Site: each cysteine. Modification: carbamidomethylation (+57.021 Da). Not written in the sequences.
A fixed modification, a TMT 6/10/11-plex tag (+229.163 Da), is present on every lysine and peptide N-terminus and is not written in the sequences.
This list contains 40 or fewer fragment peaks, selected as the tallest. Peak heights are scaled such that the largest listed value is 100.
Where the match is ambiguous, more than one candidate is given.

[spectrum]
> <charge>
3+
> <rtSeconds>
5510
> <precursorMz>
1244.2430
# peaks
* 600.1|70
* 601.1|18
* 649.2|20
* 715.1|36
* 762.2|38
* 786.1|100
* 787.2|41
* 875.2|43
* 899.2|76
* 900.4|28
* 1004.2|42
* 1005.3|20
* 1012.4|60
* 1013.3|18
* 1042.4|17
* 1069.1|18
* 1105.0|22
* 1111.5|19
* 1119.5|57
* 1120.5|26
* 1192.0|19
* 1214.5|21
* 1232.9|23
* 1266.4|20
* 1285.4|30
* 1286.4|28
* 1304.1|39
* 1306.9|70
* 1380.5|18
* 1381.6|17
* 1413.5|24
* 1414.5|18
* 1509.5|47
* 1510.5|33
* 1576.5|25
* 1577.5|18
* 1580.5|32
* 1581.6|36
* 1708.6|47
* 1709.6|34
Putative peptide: AGAGYILEDFNEAQCNTAYQCLLIADQHCR
Match confidence: confident, 99%
Lower-ranked matches: none
Mods: only the fixed ones; Chemical formula: C156[13C]4H245N44[15N]O52S3; Precursor mass error: -2.8 ppm; Bond coverage: 18 of 29; Neutral mass: 3729.707 Da
Matched peaks: y4 (600.1), y4 isotope (601.1), b5 (649.2), y5 (715.1), b6 (762.2), y6 (786.1), y6 isotope (787.2), b7 or y14^2 (875.2), y7 (899.2), y7 isotope (900.4), b8 (1004.2), b8 isotope (1005.3), y8 (1012.4), y8 isotope (1013.3), b17^2 (1042.4), y18^2 (1111.5), b9 (1119.5), b9 isotope (1120.5), b20-H2O^2 (1214.5), y20^2 (1232.9), b10 (1266.4), y10 (1285.4), y10 isotope (1286.4), y21^2 (1306.9), b11 (1380.5), b11 isotope (1381.6), y11 (1413.5), y11 isotope (1414.5), b12 (1509.5), b12 isotope (1510.5), y12 (1576.5), y12 isotope (1577.5), b13 (1580.5), b13 isotope (1581.6), b14 (1708.6), b14 isotope (1709.6)

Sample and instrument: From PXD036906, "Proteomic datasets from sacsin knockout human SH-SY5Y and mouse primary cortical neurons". Sample organism: Mus musculus. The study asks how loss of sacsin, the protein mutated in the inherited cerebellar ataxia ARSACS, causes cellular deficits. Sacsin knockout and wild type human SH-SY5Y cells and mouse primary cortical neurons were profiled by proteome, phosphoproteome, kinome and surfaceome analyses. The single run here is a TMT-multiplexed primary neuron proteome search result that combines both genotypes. Protease used: trypsin. Tandem mass spectra were obtained by CID. The fragment scans are low resolution (about ±0.5 m/z).